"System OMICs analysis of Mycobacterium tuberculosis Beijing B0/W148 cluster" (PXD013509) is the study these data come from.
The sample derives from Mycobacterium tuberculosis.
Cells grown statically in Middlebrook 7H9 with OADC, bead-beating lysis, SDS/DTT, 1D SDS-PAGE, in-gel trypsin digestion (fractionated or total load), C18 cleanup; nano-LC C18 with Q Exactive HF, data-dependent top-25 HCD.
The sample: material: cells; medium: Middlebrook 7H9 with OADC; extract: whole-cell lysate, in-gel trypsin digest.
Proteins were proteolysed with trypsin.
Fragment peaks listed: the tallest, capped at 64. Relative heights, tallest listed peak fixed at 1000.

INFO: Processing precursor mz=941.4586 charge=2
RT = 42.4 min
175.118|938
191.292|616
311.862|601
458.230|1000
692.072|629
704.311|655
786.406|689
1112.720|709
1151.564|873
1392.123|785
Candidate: AMQATIDLHDSLQPGER [0.90]
Modifications: none | Formula: C78H128N24O28S | Explained intensity: 47% | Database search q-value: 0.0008 | From protein: Sec translocon accessory complex subunit YajC (yajC, P9WL75) | Location: 28-44 | Taxon: Mycobacterium tuberculosis | Measured neutral mass: 1880.903 Da | Residues the ladder does not order: A1-D7, L8-D10, S11-Q13, P14-E16
Annotated peaks: y1 (175.118), y4 (458.230), y7 (786.406), y10 (1151.564)